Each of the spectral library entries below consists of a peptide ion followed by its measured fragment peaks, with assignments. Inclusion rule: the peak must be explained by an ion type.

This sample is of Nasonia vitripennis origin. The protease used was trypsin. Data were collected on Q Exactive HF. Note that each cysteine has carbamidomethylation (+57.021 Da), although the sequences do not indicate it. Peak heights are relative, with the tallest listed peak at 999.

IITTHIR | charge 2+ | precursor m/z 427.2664
74.061   49 "Imm-T";
86.097   999 "Imm-L/I";
110.071   46 "Imm-H";
112.087   11 "Imm-R-NH3";
158.092   17 "y1-NH3+";
175.119   139 "y1+";
187.143   16 "int. IT-CO";
199.180   691 "a2+";
215.138   31 "int. IT";
227.175   137 "b2+";
288.202   35 "y2+";
314.182   79 "y5++";
340.161   15 "int. TTH";
361.718   27 "y6-H2O++";
370.724   75 "y6++";
425.259   66 "y3+";
453.247   11 "int. ITTH";
526.308   98 "y4+";
627.356   510 "y5+";
740.433   41 "y6+"
Est. probability: 99%

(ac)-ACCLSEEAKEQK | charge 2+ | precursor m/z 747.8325
114.055   94 "b1+";
129.102   508 "y1-H2O+";
130.086   130 "y1-NH3+";
133.043   537 "Imm-C(cam)";
147.113   277 "y1+";
257.160   95 "y2-H2O+";
258.143   180 "y2-NH3+";
274.085   434 "b2+";
275.171   187 "y2+";
321.068   167 "int. CC";
386.203   211 "y3-H2O+";
404.213   146 "y3+";
532.310   194 "y4+";
547.199   162 "b4+";
603.347   204 "y5+";
611.292   166 "y10++";
634.233   74 "b5+";
682.304   73 "y11-H2O++";
682.794   98 "y11-NH3++";
691.308   361 "y11++";
732.392   197 "y6+";
843.416   64 "y7-H2O+";
861.430   280 "y7+";
930.453   168 "y8-H2O+";
948.462   999 "y8+";
1061.546   398 "y9+";
1220.482   106 "b10+";
1221.576   272 "y10+"
Est. probability: 99%

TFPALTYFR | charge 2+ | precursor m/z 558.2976
86.097   914 "Imm-L/I";
120.081   377 "Imm-F";
136.075   224 "Imm-Y";
141.102   280 "int. PA-CO";
157.133   57 "int. AL-CO";
158.093   17 "y1-NH3+";
169.097   419 "int. PA";
175.118   134 "y1+";
185.129   30 "int. AL";
187.143   39 "int. LT-CO";
215.138   40 "int. LT";
221.128   999 "a2+";
249.123   130 "b2+";
282.181   83 "int. PAL";
283.144   85 "int. YF-CO";
305.160   17 "y2-NH3+";
311.137   52 "int. YF";
322.187   17 "y2+";
425.231   36 "y7-H2O++";
434.238   425 "y7++";
485.248   88 "y3+";
586.298   248 "y4+";
699.380   431 "y5+";
770.416   384 "y6+";
867.468   731 "y7+"
Est. probability: 99%

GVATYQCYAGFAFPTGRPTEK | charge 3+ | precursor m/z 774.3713
173.092   94 "int. AT";
228.134   241 "b3+";
292.129   113 "int. YQ";
311.171   107 "b4-H2O+";
329.181   123 "b4+";
443.243   243 "y8++";
516.775   96 "y9++";
654.341   73 "y12++";
689.856   76 "y13++";
771.391   107 "y14++";
851.406   274 "y15++";
885.478   999 "y8+";
906.437   114 "y16-H2O++";
906.924   239 "y16-NH3++";
915.440   192 "y16++";
996.965   206 "y17++";
1032.547   313 "y9+";
1047.490   106 "y18++";
1053.439   67 "b10-H2O+";
1083.006   116 "y19++";
1103.584   228 "y10+";
1250.648   72 "y11+";
1307.679   193 "y12+";
1378.701   118 "y13+";
1541.774   66 "y14+"
Est. probability: 99%